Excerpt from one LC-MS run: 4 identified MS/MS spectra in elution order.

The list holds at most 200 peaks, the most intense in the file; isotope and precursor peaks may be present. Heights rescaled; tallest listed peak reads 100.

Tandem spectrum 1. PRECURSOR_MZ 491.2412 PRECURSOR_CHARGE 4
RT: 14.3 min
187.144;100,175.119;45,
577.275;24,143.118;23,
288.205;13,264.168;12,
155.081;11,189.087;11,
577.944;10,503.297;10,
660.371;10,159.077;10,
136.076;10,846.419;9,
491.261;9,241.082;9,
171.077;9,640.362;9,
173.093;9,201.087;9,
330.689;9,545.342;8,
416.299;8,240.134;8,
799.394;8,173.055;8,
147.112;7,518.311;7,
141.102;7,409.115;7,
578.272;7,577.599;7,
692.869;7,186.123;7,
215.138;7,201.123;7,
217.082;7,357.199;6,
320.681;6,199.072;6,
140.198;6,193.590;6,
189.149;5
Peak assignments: y(1) (175.12) | y(2) (288.21) | y(3) (416.30) | y(4) (545.34) | y(5) (660.37) | y(5)^2 (330.69) | b(2) (215.14) | y(4)-18^2 (264.17) | y(6)-18^2 (357.20) | a(2) (187.14) | DG internal (173.06) | GK internal (186.12) | TD-28 internal (189.09) | TD-18 internal (199.07) | TD internal (217.08)
Leading candidate: TLQEGGKTDGEDADEKIR
Certainty: 0.90
Mods: none
Matched intensity: 50%

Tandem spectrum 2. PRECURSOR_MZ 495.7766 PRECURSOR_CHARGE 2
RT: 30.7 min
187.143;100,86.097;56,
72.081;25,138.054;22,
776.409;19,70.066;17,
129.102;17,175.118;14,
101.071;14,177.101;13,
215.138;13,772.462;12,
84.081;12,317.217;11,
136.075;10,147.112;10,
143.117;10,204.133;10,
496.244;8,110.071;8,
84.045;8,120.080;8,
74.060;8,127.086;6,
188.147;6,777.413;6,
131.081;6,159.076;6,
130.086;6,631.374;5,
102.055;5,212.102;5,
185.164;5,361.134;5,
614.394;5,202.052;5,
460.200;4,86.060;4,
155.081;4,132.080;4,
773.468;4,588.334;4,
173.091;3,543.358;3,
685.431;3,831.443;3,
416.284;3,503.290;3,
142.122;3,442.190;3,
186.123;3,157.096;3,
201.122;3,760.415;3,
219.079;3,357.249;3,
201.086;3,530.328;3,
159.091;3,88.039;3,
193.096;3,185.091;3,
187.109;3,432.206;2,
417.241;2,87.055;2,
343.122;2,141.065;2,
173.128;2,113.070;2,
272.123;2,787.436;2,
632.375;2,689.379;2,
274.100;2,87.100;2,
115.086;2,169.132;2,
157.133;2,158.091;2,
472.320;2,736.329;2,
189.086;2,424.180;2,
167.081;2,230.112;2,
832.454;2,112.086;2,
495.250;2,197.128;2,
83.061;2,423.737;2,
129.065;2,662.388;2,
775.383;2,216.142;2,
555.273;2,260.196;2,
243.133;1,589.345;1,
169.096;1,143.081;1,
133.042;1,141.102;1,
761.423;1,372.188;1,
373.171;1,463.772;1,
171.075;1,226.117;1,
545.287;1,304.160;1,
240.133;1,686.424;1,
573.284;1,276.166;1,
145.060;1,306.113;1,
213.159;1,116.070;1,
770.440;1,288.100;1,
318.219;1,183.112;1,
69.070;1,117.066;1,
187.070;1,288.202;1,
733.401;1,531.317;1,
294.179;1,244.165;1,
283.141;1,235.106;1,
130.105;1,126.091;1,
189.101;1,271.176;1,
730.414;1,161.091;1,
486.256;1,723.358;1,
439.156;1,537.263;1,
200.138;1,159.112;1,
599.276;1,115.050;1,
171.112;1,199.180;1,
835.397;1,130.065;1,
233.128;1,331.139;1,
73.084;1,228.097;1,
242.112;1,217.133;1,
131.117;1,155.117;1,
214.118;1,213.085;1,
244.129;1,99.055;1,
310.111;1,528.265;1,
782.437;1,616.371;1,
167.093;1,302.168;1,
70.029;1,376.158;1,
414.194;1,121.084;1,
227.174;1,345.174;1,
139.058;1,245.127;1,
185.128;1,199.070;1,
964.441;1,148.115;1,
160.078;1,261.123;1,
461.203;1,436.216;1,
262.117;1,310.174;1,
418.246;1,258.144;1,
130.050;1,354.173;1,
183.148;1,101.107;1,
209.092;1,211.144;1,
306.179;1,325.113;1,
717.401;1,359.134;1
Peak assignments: y(1) (147.11) | y(2) (204.13) | y(3) (317.22) | y(4) (416.28) | y(6) (588.33) | y(7) (689.38) | y(8) (776.41) | b(2) (215.14) | b(3) (302.17) | y(1)-18 (129.10) | y(1)-17 (130.09) | y(2)-18 (186.12) | y(2)-17 (187.11) | b(2)-18 (197.13) | a(1) (74.06) | a(2) (187.14) | TG-28 internal (131.08) | TG-18 internal (141.07) | LG-28 internal (143.12) | TG internal (159.08) | ST-28 internal (161.09) | ST-18 internal (171.08) | LG internal (171.11) | IS-28 internal (173.13) | IS-18 internal (183.11) | VL-28 internal (185.16) | ST internal (189.09) | IS internal (201.12) | VL internal (213.16) | GDV internal (272.12) | TGD internal (274.10) | STGD internal (361.13) | TGDV internal (373.17) | V immonium (72.08) | K-17 immonium (84.08) | L/I immonium (86.10) | D immonium (88.04) | K immonium (101.11) | V immonium M+1 (73.08) | L/I immonium M+1 (87.10) | y(1) M+1 (148.12) | TG internal M+1 (160.08) | a(2) M+1 (188.15) | b(2) M+1 (216.14) | y(3) M+1 (318.22) | y(8) M+1 (777.41)
Leading candidate: TISTGDVLGK
Certainty: 0.99
Mods: none
Matched intensity: 50%

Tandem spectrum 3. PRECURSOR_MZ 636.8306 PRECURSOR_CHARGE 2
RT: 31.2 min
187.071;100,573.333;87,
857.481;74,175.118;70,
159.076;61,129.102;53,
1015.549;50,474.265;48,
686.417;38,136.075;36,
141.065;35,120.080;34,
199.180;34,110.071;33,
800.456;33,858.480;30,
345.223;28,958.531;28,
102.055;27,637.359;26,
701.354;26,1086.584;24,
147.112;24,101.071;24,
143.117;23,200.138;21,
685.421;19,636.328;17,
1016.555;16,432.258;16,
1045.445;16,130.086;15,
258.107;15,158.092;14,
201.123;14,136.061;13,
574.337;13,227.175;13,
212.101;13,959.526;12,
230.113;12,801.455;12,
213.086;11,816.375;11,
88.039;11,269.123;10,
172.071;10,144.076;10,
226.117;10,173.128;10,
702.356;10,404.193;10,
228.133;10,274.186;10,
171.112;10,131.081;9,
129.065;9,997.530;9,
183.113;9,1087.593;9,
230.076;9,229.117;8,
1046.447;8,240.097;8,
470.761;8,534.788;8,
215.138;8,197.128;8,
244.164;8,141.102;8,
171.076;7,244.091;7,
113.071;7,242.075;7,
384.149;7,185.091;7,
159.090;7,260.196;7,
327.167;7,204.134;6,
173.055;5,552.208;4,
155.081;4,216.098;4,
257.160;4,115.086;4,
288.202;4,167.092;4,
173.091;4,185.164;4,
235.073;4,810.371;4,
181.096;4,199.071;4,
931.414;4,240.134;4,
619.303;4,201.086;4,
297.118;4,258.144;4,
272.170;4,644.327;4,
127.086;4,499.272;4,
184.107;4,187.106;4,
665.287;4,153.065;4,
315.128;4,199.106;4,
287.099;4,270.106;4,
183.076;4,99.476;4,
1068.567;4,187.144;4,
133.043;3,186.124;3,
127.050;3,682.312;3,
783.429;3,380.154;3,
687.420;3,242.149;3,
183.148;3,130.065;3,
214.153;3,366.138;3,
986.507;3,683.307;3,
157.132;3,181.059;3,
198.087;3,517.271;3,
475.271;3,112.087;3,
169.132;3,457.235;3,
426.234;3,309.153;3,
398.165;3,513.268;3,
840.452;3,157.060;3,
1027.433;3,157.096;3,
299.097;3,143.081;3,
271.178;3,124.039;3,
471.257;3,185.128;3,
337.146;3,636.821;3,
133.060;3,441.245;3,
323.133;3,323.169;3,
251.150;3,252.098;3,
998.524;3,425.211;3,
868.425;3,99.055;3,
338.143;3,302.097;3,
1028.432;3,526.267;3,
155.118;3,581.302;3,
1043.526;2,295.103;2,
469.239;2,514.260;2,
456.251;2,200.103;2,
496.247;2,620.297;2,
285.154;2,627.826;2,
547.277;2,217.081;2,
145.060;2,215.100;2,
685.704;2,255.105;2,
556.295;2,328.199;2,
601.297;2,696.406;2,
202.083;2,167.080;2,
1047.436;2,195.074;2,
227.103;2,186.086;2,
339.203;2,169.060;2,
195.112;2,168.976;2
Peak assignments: y(1) (175.12) | y(2) (274.19) | y(3) (345.22) | y(4) (474.27) | y(5) (573.33) | y(6) (686.42) | y(7) (800.46) | y(8) (857.48) | y(9) (958.53) | y(10) (1015.55) | y(11) (1086.58) | b(2) (187.07) | b(3) (258.11) | b(4) (315.13) | y(1)-17 (158.09) | y(2)-17 (257.16) | y(3)-17 (328.20) | y(4)-18 (456.25) | y(4)-17 (457.24) | y(7)-17 (783.43) | y(8)-17 (840.45) | y(9)-18^2 (470.76) | y(10)-18 (997.53) | y(10)-18^2 (499.27) | y(11)-18 (1068.57) | y(11)-18^2 (534.79) | b(2)-18 (169.06) | b(3)-18 (240.10) | b(4)-18 (297.12) | b(5)-18 (398.17) | b(8)-18 (682.31) | a(2) (159.08) | a(3) (230.11) | precursor-18^2 (627.83) | AG-28 internal (101.07) | AG internal (129.07) | AV-28 internal (143.12) | GN-28 internal (144.08) | AV internal (171.11) | GN internal (172.07) | EA-28 internal (173.09) | EA-18 internal (183.08) | GTG-18 internal (198.09) | NI-28 internal (200.14) | EA internal (201.09) | VE-28 internal (201.12) | GTG internal (216.10) | NI internal (228.13) | VE internal (229.12) | GNI internal (285.15) | E immonium (102.06) | R-17 immonium (112.09) | y(4) M+1 (475.27) | y(5) M+1 (574.34) | y(6) M+1 (687.42) | y(7) M+1 (801.46) | y(8) M+1 (858.48) | y(9) M+1 (959.53) | y(10)-18 M+1 (998.52) | y(10) M+1 (1016.56) | y(11) M+1 (1087.59)
Leading candidate: GEAGTGNIVEAVR
Certainty: 0.99
Mods: none
Matched intensity: 53%

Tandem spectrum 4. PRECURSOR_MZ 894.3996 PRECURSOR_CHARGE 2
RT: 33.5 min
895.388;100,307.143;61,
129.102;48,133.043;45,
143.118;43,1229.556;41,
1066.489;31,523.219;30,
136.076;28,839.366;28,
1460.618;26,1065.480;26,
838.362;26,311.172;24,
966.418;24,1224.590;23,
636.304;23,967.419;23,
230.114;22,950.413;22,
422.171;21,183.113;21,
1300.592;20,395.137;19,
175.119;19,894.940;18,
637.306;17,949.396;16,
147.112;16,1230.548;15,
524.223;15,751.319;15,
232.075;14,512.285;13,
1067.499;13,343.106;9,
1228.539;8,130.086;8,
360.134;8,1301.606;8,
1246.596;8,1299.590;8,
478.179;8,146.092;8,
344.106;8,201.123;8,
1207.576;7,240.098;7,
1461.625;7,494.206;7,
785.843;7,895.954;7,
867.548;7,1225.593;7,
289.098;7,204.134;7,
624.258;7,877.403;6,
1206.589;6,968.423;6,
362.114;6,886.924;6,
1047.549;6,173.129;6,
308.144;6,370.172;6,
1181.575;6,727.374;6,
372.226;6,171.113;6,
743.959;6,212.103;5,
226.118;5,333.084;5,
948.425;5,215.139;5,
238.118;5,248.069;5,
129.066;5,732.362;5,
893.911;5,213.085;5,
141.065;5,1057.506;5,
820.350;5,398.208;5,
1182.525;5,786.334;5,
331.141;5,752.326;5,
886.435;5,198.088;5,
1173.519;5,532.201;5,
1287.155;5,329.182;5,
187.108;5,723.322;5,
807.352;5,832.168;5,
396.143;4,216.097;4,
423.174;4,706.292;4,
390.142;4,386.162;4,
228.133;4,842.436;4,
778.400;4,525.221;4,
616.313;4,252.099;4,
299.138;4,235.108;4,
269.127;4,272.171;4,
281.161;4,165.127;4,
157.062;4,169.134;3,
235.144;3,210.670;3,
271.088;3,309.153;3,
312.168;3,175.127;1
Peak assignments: y(1) (147.11) | y(2) (307.14) | y(3) (422.17) | y(4) (523.22) | y(5) (636.30) | y(6) (751.32) | y(7) (838.36) | y(8) (966.42) | y(9) (1065.48) | y(10) (1228.54) | y(11) (1299.59) | b(2) (201.12) | b(3) (329.18) | b(6) (723.32) | y(1)-18 (129.10) | y(1)-17 (130.09) | y(7)-18 (820.35) | y(8)-17 (949.40) | b(2)-18 (183.11) | b(3)-18 (311.17) | b(6)-17 (706.29) | a(2) (173.13) | QC[Carbamidomethyl]A internal (360.13) | TQC[Carbamidomethyl] internal (390.14) | C[Carbamidomethyl]AY internal (395.14) | C[Carbamidomethyl]AYV internal (494.21) | C(cam) immonium (133.04) | Y immonium (136.08) | y(2) M+1 (308.14) | C[Carbamidomethyl]AY internal M+1 (396.14) | y(3) M+1 (423.17) | y(4) M+1 (524.22) | y(4) M+2 (525.22) | y(5) M+1 (637.31) | y(6) M+1 (752.33) | y(8) M+1 (967.42) | y(8) M+2 (968.42) | y(9) M+1 (1066.49) | y(9) M+2 (1067.50)
Leading candidate: VTQC[Carbamidomethyl]AYVQSDLTDC[Carbamidomethyl]K
Certainty: 0.99
Mods: carbamidomethylation on C4 and carbamidomethylation on C14
Matched intensity: 45%

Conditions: The sample under study is from Phaeodactylum tricornutum. The sample: material: cells. The proteins had been digested by trypsin. Acquired on Q Exactive Plus.